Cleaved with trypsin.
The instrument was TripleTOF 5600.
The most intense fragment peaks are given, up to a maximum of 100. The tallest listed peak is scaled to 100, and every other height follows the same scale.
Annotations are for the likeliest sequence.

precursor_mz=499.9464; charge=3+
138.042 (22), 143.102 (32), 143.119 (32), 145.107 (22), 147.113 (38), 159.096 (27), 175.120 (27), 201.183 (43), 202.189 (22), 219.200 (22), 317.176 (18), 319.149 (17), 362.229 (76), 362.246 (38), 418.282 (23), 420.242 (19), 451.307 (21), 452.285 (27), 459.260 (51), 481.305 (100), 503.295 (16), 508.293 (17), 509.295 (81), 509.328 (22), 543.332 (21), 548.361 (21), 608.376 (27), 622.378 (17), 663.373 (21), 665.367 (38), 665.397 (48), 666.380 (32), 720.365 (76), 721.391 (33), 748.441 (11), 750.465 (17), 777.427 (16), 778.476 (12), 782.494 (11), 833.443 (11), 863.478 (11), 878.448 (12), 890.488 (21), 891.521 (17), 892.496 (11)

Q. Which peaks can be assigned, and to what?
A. 175.120: y1 | 362.229: b1 | 459.260: y4 | 481.305: a2 | 509.295: b2 | 608.376: b3 | 665.397: b4 | 720.365: y7 | 778.476: b5 | 890.488: y9

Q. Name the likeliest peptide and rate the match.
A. [iTRAQ8plex]-GFVGLGGFGNIR (prob. 0.98)

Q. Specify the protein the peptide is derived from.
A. CYTH domain-containing protein (Ahy_A01g001287, A0A445EMM1), residues 123 to 134.